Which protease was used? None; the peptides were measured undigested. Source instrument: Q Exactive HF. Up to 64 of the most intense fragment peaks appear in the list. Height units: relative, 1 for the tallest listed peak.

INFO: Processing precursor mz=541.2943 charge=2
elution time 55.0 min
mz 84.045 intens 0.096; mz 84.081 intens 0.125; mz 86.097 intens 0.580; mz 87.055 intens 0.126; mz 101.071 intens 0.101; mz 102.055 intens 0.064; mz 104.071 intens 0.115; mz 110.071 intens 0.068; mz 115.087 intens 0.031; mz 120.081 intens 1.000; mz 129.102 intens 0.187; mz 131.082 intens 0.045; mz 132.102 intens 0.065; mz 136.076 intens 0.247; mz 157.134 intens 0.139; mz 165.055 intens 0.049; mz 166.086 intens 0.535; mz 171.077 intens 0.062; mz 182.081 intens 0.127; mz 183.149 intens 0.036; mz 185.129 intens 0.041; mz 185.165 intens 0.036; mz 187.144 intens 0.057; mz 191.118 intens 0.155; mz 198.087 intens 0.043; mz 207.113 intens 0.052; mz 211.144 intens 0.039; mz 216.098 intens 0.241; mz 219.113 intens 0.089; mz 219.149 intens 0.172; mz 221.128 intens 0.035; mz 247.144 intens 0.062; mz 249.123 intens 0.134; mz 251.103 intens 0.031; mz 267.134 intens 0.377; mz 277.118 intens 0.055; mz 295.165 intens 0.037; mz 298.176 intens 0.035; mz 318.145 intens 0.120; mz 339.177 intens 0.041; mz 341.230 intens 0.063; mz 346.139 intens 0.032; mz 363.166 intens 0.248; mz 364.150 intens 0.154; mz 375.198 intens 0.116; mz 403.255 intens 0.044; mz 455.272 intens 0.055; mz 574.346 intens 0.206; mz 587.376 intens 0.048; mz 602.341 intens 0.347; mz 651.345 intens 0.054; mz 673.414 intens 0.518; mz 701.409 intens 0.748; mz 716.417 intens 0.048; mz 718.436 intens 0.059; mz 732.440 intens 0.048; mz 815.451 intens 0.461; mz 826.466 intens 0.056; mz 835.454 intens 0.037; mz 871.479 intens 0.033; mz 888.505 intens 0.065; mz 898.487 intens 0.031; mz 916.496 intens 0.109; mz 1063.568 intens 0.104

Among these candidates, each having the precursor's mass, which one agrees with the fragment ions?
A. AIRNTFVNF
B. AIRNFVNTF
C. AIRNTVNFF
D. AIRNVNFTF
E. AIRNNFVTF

B: AIRNFVNTF.

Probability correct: 99%
Annotated peaks:
m/z 86.097: immonium L/I
m/z 87.055: immonium N
m/z 120.081: immonium F
m/z 157.134: a2
m/z 166.086: y1
m/z 185.129: b2
m/z 198.087: internal-NT-H2O
m/z 216.098: internal-NT
m/z 219.149: internal-FV-CO
m/z 247.144: internal-FV
m/z 249.123: y2-H2O
m/z 267.134: y2
m/z 341.230: b3
m/z 363.166: y3-H2O
m/z 364.150: y3-NH3
m/z 455.272: b4
m/z 574.346: a5
m/z 602.341: b5
m/z 673.414: a6
m/z 701.409: b6
m/z 815.451: b7
m/z 888.505: a8
m/z 898.487: b8-H2O
m/z 916.496: b8